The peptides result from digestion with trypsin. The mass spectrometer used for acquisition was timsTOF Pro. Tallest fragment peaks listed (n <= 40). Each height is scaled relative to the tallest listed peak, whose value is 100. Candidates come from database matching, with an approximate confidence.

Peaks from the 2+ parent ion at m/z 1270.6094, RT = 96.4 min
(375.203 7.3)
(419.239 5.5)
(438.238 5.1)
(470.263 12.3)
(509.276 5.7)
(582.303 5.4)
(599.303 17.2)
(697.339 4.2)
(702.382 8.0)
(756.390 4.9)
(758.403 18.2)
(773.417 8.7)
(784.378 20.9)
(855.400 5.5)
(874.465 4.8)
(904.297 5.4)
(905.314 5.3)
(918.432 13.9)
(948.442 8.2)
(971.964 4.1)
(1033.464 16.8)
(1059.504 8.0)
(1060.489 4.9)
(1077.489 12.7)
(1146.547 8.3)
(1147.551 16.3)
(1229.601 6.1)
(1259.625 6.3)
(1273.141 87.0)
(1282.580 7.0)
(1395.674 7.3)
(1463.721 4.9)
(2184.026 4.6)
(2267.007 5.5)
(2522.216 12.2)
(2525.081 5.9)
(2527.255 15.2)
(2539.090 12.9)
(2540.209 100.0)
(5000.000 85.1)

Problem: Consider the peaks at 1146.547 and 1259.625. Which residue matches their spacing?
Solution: The separation is 113.078, consistent with leucine or isoleucine (L/I) at residue mass 113.084.

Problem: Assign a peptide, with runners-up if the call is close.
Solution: DQIIEWYEGFILDC[+57.0215]PNGELTK, 99%

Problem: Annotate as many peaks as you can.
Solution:
470.26 b4
599.30 b5
758.40 y7
918.43 y8
948.44 b7
1033.46 y9
1077.49 b8
1146.55 y10
1259.63 y11
1463.72 y13
2184.03 y18
2540.21 precursor

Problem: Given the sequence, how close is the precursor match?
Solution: The expected m/z is 1270.6043, making the error +4.0 ppm.

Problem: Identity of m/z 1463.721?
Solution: The peak at m/z 1463.721 comes from y13, that is, the last 13 residues (GFILDCPNGELTK), charge 1+.